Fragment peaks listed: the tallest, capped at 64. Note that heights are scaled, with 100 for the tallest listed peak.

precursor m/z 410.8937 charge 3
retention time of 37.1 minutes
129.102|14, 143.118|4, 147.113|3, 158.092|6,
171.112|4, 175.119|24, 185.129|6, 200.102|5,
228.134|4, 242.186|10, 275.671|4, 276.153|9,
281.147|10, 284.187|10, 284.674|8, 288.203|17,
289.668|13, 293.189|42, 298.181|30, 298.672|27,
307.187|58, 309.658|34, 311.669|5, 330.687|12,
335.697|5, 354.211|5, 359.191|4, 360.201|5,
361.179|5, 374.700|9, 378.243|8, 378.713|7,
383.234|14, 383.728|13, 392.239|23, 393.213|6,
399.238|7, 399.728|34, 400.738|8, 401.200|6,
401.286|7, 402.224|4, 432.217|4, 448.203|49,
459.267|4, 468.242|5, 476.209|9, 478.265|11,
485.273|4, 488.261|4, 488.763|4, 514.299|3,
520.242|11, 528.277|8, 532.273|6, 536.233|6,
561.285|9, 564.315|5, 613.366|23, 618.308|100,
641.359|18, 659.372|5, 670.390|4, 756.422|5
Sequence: LKGQSVGLGDEK (prob. 99%)
Theoretical neutral mass: 1229.6616 Da | Precursor mass error: -1.9 ppm
Peaks accounted for:
129.102|14 = y1-H2O, 143.118|4 = int GL-CO, 147.113|3 = y1, 158.092|6 = ?,
171.112|4 = int GL, 175.119|24 = ?, 185.129|6 = ?, 200.102|5 = ?,
228.134|4 = int GLG, 242.186|10 = b2, 275.671|4 = ?, 276.153|9 = y2,
281.147|10 = y5^2+, 284.187|10 = ?, 284.674|8 = ?, 288.203|17 = ?,
289.668|13 = ?, 293.189|42 = ?, 298.181|30 = b6-H2O^2+, 298.672|27 = b6-NH3^2+,
307.187|58 = b6^2+, 309.658|34 = y6^2+, 311.669|5 = ?, 330.687|12 = ?,
335.697|5 = b7^2+, 354.211|5 = ?, 359.191|4 = y7^2+, 360.201|5 = ?,
361.179|5 = ?, 374.700|9 = ?, 378.243|8 = ?, 378.713|7 = ?,
383.234|14 = b8-H2O^2+, 383.728|13 = b8-NH3^2+, 392.239|23 = b8^2+, 393.213|6 = ?,
399.238|7 = ?, 399.728|34 = ?, 400.738|8 = ?, 401.200|6 = ?,
401.286|7 = ?, 402.224|4 = ?, 432.217|4 = ?, 448.203|49 = y4,
459.267|4 = ?, 468.242|5 = ?, 476.209|9 = ?, 478.265|11 = b10^2+,
485.273|4 = ?, 488.261|4 = ?, 488.763|4 = ?, 514.299|3 = b5,
520.242|11 = ?, 528.277|8 = ?, 532.273|6 = ?, 536.233|6 = ?,
561.285|9 = y5, 564.315|5 = ?, 613.366|23 = b6, 618.308|100 = y6,
641.359|18 = ?, 659.372|5 = ?, 670.390|4 = b7, 756.422|5 = ?

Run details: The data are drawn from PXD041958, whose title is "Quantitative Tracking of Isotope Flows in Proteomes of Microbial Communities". Protease used: trypsin. Peptides were fragmented with CID and the spectra were recorded on LTQ Orbitrap Velos.